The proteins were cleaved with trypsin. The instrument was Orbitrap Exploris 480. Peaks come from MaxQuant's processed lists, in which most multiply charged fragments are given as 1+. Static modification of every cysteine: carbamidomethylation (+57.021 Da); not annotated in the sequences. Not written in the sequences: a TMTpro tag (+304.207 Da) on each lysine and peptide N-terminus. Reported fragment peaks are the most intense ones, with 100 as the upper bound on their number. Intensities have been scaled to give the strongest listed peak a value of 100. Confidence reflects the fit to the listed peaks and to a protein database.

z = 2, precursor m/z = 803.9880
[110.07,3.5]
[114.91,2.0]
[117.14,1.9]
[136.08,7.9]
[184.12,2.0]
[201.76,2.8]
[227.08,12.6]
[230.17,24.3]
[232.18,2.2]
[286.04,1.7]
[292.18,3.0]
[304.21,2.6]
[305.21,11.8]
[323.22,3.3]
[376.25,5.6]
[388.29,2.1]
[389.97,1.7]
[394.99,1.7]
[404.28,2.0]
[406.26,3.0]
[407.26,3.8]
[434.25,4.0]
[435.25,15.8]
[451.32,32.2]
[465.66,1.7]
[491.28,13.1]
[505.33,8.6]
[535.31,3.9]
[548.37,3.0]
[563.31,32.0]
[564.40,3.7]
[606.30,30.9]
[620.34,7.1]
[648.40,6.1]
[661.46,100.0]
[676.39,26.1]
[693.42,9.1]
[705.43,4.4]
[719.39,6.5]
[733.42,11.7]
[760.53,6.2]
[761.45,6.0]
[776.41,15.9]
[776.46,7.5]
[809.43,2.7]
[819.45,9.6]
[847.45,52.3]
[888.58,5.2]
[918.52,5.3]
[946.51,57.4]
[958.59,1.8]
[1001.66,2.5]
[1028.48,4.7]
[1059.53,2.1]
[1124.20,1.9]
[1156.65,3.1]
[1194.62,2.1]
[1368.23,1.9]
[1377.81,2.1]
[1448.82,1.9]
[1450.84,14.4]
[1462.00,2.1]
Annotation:
mz,ion
305.21,intact tag
376.25,b1
451.32,y1
491.28,b2
564.40,y2
606.30,b3
661.46,y3
719.39,b4
760.53,y4
776.41,b5
819.45,a6
847.45,b6
888.58,y6
918.52,a7
946.51,b7
1001.66,y7
1156.65,b9
Best hit: ADDLGAVPLK (0.99)
Modified residues: only the fixed ones; Formula: C60[13C]14H125N13[15N]4O21; Neutral mass: 1605.961 Da; Stretches of unproven order: none